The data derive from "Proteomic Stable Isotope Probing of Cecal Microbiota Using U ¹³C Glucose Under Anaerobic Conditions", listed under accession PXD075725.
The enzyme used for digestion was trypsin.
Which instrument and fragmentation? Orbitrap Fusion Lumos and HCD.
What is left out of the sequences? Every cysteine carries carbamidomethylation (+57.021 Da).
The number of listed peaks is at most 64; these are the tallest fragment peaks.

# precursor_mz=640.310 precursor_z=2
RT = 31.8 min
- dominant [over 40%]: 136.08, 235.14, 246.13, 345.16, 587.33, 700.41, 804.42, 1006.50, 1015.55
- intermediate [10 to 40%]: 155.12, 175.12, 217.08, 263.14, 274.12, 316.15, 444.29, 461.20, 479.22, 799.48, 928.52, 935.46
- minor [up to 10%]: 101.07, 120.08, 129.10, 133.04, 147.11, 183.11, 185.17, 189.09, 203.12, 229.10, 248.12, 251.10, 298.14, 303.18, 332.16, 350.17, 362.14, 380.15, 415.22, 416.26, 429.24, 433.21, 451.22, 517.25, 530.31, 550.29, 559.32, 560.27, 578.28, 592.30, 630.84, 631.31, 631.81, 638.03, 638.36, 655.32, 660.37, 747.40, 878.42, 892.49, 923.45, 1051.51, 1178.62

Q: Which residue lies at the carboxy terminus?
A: Arginine, i.e. R.

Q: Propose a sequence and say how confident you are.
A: CIAMGSTDGLVR, 0.99

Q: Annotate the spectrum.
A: 246.13 a2 | 1006.50 y10 | 804.42 y8 | 345.16 b3 | 274.12 b2 | 935.46 y9 | 175.12 y1 | 444.29 y4 | 747.40 y7 | 133.04 a1 | 660.37 y6 | 631.81 precursor-H2O 2+ isotope | 631.31 precursor-H2O 2+ | 559.32 y5
Probable co-eluting peptide: VYSEVIGNIQR (2+), giving 263.14 b2 | 303.18 y2 | 350.17 b3 | 416.26 y3 | 479.22 b4 | 530.31 y4 | 578.28 b5 | 587.33 y5 | 700.41 y6 | 799.48 y7 | 928.52 y8 | 1015.55 y9 | 1178.62 y10